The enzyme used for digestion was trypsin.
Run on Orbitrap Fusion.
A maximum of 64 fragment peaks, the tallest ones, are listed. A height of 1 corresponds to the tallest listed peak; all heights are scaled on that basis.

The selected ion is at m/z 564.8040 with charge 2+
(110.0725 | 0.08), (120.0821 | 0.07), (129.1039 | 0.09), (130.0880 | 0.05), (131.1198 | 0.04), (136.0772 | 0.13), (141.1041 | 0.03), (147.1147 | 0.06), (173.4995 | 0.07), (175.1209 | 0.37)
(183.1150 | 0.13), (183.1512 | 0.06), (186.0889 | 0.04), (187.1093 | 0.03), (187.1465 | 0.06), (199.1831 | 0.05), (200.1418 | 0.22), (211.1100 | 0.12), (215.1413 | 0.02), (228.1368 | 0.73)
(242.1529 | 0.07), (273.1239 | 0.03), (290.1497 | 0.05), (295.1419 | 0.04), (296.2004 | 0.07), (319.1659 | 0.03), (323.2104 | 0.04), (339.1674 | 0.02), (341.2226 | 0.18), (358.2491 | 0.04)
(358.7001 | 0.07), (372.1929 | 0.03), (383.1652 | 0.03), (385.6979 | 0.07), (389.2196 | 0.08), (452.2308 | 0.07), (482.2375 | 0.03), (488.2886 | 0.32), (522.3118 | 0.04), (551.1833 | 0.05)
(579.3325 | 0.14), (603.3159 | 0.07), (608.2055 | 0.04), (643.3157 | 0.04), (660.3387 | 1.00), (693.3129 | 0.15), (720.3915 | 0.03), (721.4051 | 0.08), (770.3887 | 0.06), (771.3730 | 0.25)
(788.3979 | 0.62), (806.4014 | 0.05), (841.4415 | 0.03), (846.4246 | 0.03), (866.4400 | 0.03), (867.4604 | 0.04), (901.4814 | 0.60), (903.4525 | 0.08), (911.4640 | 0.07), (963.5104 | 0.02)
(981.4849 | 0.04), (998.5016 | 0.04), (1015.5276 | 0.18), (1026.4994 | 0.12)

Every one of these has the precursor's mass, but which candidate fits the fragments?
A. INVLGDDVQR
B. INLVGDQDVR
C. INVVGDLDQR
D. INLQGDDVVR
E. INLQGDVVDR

Answer: E, INLQGDVVDR.

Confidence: 0.99
Fragment ions:
175.1209,y1+
186.0889,internal QG
200.1418,a2+
211.1100,b2-NH3+
228.1368,b2+
242.1529,internal LQ
273.1239,y2-NH3+
290.1497,y2+
323.2104,b3-H2O+
341.2226,b3+
372.1929,y3-NH3+
385.6979,y7-H2O++
389.2196,y3+
488.2886,y4+
603.3159,y5+
643.3157,y6-NH3+
660.3387,y6+
770.3887,y7-H2O+
771.3730,y7-NH3+
788.3979,y7+
901.4814,y8+
998.5016,y9-NH3+
1015.5276,y9+